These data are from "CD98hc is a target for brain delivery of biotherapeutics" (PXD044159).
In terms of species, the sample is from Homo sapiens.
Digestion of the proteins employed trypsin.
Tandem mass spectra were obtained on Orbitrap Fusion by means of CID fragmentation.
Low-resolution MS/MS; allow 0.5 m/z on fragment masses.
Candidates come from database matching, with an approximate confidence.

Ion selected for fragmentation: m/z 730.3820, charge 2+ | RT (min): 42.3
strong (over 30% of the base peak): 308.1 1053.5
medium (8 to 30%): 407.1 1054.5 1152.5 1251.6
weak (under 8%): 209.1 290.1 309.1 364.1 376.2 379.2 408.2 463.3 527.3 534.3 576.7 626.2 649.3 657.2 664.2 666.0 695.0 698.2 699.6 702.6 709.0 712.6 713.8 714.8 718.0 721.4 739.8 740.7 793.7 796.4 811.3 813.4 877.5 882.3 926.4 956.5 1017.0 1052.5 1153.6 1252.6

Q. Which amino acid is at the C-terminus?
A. Lysine [K].

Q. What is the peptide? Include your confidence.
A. AHVVPC[+57.0215]FDASK[+229.1629]
Confidence in the match: confident, 99%

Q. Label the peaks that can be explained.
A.
y2: 463.3
y3: 534.3
y4: 649.3
y7: 1053.5
y7++: 527.3
y8: 1152.5
y8++: 576.7
y9: 1251.6
y10++: 695.0
b2: 209.1
b3: 308.1
b4: 407.1
b8: 926.4
b3-H2O: 290.1
a4: 379.2
precursor-H2O++: 721.4
b4 13C: 408.2
y7 13C: 1054.5
y8 13C: 1153.6
y9 13C: 1252.6

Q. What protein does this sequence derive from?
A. Filamin-A (FLNA, P21333), residues 1152 to 1162.

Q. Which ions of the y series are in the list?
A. y2, y3, y4, y7, y8, y9 and y10.